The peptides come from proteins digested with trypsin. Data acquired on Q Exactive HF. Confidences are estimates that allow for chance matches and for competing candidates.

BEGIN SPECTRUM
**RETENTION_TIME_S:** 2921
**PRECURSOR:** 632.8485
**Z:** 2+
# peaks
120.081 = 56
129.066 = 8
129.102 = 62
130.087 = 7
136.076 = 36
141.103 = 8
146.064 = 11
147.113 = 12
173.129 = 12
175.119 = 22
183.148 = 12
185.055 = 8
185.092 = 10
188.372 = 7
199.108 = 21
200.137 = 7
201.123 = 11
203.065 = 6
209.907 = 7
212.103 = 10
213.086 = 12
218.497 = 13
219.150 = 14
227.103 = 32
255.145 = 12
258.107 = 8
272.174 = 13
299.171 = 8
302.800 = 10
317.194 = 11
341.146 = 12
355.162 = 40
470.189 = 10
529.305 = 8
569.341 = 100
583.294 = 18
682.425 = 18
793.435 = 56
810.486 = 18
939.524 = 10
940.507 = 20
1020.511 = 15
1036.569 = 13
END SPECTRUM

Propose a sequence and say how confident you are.
1) IDPEQIPSIPR (confidence 99%)

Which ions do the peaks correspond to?
569.341,y5
355.162,internal PEQ
175.119,y1
682.425,y6
810.486,y7
272.174,y2
1036.569,y9
255.145,y2-NH3
201.123,a2
470.189,internal DPEQ
939.524,y8

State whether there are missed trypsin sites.
No missed sites.

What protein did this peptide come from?
Uncharacterized protein C4.03c (IFM46972_09638, A0A8H3XMG4, Aspergillus udagawae), residues 206 to 216 (not unique: other genes encoding it, 7).

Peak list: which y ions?
y1, y2, y5, y6, y7, y8 and y9.